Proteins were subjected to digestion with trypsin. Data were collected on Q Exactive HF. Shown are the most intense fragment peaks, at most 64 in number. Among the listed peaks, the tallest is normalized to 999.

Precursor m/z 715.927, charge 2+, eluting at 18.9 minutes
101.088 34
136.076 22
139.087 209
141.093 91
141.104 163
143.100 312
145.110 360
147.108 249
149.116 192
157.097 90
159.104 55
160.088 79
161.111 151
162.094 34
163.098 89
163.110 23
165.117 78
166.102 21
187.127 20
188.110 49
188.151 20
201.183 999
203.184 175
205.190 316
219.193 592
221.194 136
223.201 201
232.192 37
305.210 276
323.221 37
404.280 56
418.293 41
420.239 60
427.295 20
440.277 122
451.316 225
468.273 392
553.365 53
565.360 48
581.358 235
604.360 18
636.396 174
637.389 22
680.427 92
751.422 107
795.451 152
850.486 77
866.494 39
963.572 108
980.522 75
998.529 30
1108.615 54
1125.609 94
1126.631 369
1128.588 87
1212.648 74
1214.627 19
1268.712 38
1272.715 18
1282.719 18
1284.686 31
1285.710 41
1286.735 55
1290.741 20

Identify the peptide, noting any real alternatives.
{"(+304.21)-YLVDANK(+304.21)": "99%"}

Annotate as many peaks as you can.
451.316 (y1), 565.360 (y2), 636.396 (y3), 751.422 (y4), 850.486 (y5), 963.572 (y6), 468.273 (b1), 581.358 (b2), 680.427 (b3), 795.451 (b4), 866.494 (b5), 980.522 (b6), 440.277 (a1), 553.365 (a2), 136.076 (immonium Y), 305.210 (cleaved tag)